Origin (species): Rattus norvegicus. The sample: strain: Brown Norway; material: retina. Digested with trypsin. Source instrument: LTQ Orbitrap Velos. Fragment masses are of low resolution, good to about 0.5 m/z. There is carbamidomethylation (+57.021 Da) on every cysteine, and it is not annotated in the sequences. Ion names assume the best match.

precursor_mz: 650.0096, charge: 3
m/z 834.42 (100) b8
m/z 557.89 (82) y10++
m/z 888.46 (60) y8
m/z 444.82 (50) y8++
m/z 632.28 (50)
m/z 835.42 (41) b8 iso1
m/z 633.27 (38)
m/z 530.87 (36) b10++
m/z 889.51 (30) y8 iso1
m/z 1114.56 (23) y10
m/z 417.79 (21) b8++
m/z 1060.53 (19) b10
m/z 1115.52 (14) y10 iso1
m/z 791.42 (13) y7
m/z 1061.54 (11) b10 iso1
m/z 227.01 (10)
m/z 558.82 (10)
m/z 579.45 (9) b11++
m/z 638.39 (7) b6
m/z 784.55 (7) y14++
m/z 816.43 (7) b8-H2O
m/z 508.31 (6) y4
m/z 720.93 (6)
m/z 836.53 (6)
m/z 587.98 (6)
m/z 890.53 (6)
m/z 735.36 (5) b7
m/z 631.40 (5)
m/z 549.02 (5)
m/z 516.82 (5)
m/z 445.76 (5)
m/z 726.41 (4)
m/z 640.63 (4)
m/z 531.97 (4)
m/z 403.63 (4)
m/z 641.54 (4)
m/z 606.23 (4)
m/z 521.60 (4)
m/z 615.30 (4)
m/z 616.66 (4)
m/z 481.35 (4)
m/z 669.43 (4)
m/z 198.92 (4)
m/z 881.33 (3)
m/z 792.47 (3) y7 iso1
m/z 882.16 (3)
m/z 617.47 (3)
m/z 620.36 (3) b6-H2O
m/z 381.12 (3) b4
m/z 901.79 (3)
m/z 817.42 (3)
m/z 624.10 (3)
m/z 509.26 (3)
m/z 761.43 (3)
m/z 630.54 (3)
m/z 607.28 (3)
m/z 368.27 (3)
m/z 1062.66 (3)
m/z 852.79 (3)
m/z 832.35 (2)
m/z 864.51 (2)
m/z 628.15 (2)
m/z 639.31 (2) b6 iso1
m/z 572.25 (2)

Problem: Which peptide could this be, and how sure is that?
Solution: VSGHKEPVPEPPADLFTK
Confidence: 0.99

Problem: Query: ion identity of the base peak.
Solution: m/z 834.42 is identified as b8, representing the first 8 residues (VSGHKEPV), charge 1+.

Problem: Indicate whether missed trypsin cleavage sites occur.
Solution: The number of missed sites is 1: after K5.